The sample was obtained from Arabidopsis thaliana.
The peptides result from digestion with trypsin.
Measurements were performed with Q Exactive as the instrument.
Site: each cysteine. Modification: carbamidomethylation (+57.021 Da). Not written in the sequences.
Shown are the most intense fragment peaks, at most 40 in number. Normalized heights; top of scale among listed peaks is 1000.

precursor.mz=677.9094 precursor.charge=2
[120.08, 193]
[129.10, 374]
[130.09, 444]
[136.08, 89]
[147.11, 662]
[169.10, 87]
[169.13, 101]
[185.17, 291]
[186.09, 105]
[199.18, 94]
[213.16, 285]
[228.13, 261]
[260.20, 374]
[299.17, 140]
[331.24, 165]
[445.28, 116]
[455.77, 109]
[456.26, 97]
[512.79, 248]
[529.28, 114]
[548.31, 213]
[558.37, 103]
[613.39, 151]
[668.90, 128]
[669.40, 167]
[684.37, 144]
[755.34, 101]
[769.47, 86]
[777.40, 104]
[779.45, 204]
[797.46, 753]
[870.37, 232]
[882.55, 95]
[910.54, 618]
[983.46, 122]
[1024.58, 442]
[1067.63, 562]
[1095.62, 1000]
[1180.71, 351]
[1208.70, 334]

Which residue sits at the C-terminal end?
Lysine (K).

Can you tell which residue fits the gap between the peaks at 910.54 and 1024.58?
The spacing comes out at 114.04. That corresponds to asparagine (N), residue mass 114.04.

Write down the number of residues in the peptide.
Residues: 12.

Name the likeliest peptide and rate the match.
1) EGIRDLILNAIK (0.99)

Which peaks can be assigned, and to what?
147.11	y1
260.20	y2
331.24	y3
445.28	y4
558.37	y5
613.39	y11²⁺
456.26	b4
684.37	b6
797.46	b7
910.54	b8
455.77	b8²⁺
1024.58	b9
512.79	b9²⁺
1095.62	b10
548.31	b10²⁺
1208.70	b11
129.10	y1-H2O
130.09	y1-NH3
779.45	b7-H2O
882.55	a8
1067.63	a10
1180.71	a11
668.90	prec-H2O²⁺
669.40	prec-NH3²⁺
186.09	NA internal
228.13	LN internal
299.17	LNA internal

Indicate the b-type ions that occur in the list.
b4, b6, b7, b8, b9, b10 and b11.

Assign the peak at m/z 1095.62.
Identity of m/z 1095.62: b10 - the first 10 residues (EGIRDLILNA), charge 1+.

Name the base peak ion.
The peak at m/z 1095.62 belongs to b10, i.e. the first 10 residues (EGIRDLILNA), charge 1+.

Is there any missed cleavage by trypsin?
1, C-terminal to R4.